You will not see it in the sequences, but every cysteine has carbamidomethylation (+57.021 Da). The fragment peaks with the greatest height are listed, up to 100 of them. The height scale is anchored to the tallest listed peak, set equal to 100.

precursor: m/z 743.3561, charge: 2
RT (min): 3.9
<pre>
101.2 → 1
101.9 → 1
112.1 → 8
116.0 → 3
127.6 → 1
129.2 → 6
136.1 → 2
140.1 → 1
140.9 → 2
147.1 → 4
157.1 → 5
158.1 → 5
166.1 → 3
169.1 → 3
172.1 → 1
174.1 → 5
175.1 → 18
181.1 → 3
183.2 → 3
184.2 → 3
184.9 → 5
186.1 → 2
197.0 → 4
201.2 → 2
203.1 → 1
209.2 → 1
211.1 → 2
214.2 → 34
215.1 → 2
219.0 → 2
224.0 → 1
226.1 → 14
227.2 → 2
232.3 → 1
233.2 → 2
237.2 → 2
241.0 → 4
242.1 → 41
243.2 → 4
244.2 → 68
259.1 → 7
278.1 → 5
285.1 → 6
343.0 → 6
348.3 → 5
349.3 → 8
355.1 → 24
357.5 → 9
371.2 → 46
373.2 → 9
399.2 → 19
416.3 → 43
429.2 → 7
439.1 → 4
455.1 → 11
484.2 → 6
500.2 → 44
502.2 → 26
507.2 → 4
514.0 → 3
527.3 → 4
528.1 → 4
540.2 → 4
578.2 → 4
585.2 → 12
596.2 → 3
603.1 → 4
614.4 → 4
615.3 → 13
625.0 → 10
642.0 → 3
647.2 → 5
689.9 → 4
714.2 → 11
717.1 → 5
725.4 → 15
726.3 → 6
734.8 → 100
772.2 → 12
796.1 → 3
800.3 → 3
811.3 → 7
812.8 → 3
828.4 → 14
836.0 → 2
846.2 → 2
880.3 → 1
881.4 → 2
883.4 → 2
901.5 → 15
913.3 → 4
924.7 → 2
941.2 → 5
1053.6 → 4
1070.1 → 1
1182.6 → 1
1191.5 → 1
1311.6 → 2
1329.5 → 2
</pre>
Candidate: RNNAEENLEPSGR
Confidence in the match: high, 99%
Not ruled out: none in contention
Formula: C58H96N22O24 | Calculated monoisotopic mass: 1484.6968 Da | Precursor error: +0.6 ppm | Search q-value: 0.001 | Order not fixed by the main ion series: R1-E5, L8-E9, P10-G12
Interpreted peaks: a1 129.2, y1-18 157.1, y1-17 158.1, y1 175.1, y2-18 214.2, y4-17 399.2, y4 416.3, b4-17 439.1, y5-18 527.3, b5 585.2, b6 714.2, p-18^2 734.8, y7 772.2, a7 800.3, b7-17 811.3, b7 828.4, y8 901.5

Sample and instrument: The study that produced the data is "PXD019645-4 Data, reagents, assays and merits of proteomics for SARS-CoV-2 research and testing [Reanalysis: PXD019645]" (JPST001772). Digested with trypsin. Mass spectrometer used: Orbitrap Fusion Lumos. Low-resolution MS/MS; allow 0.5 m/z on fragment masses.